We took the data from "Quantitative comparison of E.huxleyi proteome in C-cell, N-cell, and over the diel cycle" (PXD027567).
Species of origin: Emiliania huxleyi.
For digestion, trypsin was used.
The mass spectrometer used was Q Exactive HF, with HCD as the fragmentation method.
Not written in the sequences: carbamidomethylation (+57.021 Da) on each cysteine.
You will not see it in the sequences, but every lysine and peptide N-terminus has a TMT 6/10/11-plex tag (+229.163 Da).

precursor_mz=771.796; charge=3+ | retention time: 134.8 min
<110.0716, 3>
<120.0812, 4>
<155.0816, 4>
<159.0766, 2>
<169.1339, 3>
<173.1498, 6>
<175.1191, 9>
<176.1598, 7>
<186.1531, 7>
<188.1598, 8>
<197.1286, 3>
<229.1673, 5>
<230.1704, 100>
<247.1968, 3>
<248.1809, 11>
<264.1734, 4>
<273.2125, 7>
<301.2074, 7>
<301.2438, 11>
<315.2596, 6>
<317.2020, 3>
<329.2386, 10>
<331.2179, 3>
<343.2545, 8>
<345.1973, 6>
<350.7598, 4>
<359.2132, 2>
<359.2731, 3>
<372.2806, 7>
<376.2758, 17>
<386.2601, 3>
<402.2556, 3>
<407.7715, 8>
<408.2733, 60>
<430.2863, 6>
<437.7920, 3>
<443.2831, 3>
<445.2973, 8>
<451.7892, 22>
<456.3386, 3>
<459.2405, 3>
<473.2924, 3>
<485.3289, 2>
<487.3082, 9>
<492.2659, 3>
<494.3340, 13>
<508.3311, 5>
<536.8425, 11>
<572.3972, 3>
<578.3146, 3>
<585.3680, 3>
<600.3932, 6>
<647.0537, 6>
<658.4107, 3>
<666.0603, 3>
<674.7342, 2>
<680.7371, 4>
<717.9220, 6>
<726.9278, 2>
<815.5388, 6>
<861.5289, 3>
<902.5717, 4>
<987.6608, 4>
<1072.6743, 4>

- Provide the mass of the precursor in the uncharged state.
  The expression (m/z − 1.00728) × 3 evaluates to 2312.366 Da.

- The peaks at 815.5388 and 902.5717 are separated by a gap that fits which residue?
  gap=87.0329; residue=serine (S); residue mass=87.0320

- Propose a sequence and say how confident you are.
  - IKDSIGPPADKETIAA (99%)

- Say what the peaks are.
  861.5289: y6
343.2545: b1
350.7598: b2++
815.5388: b3
408.2733: b3++
902.5717: b4
451.7892: b4++
508.3311: b5++
1072.6743: b6
536.8425: b6++
585.3680: b7++
726.9278: b10++
717.9220: b10-H2O++
315.2596: a1
230.1704: whole tag